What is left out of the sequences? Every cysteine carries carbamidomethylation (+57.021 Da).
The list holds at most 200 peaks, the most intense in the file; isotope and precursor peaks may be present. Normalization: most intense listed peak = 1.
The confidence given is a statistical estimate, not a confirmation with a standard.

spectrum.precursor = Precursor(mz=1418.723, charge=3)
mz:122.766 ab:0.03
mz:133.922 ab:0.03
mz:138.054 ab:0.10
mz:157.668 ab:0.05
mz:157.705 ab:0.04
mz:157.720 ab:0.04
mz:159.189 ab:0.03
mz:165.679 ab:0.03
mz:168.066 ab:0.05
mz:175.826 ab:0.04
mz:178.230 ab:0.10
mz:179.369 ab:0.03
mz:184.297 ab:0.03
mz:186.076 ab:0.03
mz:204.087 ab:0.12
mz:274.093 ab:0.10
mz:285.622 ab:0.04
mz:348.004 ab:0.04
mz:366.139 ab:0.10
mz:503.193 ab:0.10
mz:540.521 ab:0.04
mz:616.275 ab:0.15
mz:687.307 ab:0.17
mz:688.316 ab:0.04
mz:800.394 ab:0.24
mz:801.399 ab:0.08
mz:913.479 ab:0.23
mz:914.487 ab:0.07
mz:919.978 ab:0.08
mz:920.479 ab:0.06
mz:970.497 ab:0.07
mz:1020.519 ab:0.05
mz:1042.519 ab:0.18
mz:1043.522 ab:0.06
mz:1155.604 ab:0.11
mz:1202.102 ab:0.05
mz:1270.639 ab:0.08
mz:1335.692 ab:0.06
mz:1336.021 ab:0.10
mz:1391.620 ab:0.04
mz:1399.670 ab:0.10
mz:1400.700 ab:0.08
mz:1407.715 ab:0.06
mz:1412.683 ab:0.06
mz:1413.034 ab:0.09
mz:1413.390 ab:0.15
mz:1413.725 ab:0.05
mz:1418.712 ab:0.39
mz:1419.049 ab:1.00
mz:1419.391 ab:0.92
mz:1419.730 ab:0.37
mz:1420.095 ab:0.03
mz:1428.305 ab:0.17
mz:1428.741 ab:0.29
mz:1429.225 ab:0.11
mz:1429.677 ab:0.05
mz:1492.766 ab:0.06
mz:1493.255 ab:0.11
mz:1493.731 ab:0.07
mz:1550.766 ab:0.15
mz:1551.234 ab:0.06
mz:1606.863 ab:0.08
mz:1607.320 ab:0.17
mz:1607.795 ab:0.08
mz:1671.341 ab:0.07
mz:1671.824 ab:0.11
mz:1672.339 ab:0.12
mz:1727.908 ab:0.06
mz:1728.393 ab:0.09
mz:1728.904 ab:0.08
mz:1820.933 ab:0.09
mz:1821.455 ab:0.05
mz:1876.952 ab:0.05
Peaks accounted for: 919.978 [y15^2]; 970.497 [y16^2]; 1202.102 [y20^2]; 1492.766 [y25^2]; 1671.341 [y28^2]; 1727.908 [y29^2]; 503.193 [b4]; 616.275 [b5]; 687.307 [b6]; 800.394 [b7]; 913.479 [b8]; 1042.519 [b9]; 1155.604 [b10]; 1270.639 [b11]; 1399.670 [b12]; 1820.933 [y15-18]; 1418.712 [prec^3]; 688.316 [b6 13C]; 801.399 [b7 13C]; 914.487 [b8 13C]; 920.479 [y15^2 13C]; 1043.522 [b9 13C]; 1419.049 [prec^3 13C]; 1419.391 [prec^3 13C2]; 1419.730 [prec^3 13C3]; 1493.255 [y25^2 13C]
Ranking:
- YSHDIALLELDEPLELNSYVTPICIADRDYTNIFLK, fairly high, 90%
Modified residues: only the fixed ones
Calculated monoisotopic mass: 4253.1242 Da
Matched intensity: 58%
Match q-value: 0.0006
Order not shown by the fragments: Y1-D4, P13-L16, N17-V20, P22-K36

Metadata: Proteolysis was carried out with trypsin. Fragmentation by HCD; spectra measured on Orbitrap Fusion Lumos.